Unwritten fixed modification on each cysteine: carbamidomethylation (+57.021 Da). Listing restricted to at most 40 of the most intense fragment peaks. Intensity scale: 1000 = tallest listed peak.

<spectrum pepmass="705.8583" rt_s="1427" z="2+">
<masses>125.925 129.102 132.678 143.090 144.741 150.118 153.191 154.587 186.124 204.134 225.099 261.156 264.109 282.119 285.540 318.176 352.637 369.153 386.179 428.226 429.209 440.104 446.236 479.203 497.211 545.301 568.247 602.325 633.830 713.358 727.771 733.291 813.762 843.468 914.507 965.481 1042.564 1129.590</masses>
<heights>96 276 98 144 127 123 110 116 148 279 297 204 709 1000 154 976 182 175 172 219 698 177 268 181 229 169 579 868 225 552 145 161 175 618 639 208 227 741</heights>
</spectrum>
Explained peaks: 204.134 y2, 261.156 y3, 318.176 y4, 446.236 y5, 545.301 y6, 602.325 y7, 843.468 y9, 914.507 y10, 1042.564 y11, 1129.590 y12, 633.830 y13++, 282.119 b3, 369.153 b4, 497.211 b5, 568.247 b6, 965.481 b10, 129.102 y1-H2O, 186.124 y2-H2O, 429.209 y5-NH3, 713.358 y8-NH3, 264.109 b3-H2O, 479.203 b5-H2O, 225.099 int. HS
Candidate: SGHSQALQGVQGGGK, probability 99%
Elemental formula: C57H95N21O21; Monoisotopic mass: 1409.7011 Da; Precursor error: +0.6 ppm; Intensity explained: 82%; Bonds covered: 11 of 14; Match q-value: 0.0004; Neutral mass: 1409.702 Da; Order taken from the database: S1-G2, L7-Q8, G14-K15

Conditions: Digestion: trypsin. Note that the instrument was Orbitrap Fusion.